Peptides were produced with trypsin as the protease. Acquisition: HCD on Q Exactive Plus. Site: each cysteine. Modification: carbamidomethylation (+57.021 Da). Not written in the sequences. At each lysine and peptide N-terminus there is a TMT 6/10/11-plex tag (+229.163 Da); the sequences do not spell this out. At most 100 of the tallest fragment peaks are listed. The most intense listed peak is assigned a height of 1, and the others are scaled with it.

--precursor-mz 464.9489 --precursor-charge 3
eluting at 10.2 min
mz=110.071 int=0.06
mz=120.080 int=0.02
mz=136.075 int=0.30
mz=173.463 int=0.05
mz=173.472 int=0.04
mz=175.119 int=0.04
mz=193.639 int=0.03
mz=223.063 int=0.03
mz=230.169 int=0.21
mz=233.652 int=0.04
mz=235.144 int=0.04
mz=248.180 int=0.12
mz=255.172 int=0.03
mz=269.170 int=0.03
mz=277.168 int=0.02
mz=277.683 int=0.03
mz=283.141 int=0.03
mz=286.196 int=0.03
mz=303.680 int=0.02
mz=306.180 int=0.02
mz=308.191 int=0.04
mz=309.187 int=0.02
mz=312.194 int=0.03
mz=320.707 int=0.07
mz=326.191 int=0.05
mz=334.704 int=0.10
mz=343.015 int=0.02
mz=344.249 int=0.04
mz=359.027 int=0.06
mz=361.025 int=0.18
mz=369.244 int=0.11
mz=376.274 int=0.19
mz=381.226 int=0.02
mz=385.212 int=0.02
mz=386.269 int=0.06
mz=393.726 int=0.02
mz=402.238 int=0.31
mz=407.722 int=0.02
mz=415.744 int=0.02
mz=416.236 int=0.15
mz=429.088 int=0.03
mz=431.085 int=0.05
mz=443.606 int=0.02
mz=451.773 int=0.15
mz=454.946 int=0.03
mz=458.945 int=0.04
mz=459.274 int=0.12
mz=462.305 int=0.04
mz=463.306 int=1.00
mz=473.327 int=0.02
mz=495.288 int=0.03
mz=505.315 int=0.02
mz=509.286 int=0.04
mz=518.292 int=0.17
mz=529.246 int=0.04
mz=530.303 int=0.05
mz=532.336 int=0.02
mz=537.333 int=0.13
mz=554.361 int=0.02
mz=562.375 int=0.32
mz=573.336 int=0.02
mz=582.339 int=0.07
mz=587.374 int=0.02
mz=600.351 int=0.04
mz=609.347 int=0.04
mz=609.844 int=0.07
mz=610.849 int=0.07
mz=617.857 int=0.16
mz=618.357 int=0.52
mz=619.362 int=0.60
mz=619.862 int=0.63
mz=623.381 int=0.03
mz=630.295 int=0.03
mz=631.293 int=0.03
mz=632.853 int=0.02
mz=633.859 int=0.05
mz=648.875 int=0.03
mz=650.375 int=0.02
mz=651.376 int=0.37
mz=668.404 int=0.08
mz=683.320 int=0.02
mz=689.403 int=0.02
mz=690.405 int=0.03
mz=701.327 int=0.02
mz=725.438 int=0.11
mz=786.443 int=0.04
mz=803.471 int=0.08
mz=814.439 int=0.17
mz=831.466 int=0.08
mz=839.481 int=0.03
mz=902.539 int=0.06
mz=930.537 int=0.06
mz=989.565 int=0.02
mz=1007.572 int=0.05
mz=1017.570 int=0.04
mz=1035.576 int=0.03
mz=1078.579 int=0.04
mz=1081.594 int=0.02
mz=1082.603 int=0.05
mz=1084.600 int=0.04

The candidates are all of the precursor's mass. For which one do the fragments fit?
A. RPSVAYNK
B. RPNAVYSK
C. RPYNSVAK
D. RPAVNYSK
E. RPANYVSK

Candidate E: RPANYVSK. Per candidate, the matched b and y ions number 6 for A, 11 for B, 6 for C, 11 for D and 17 for E.

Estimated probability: 99%
Peaks accounted for:
- 136.075: imm. Y
- 193.639: b1^2
- 230.169: intact tag
- 233.652: b2-NH3^2
- 269.170: b3-NH3^2
- 277.683: b3^2
- 283.141: int PAN
- 326.191: b4-NH3^2
- 334.704: b4^2
- 376.274: y1
- 386.269: b1
- 407.722: b5-NH3^2
- 416.236: b5^2
- 458.945: prec-H2O^3
- 459.274: prec-NH3^3
- 463.306: y2
- 495.288: y7-H2O^2
- 509.286: b7^2
- 537.333: b3-NH3
- 554.361: b3
- 562.375: y3
- 651.376: b4-NH3
- 668.404: b4
- 725.438: y4
- 803.471: a5
- 814.439: b5-NH3
- 831.466: b5
- 839.481: y5
- 902.539: a6
- 930.537: b6
- 989.565: y7-H2O
- 1007.572: y7
- 1017.570: b7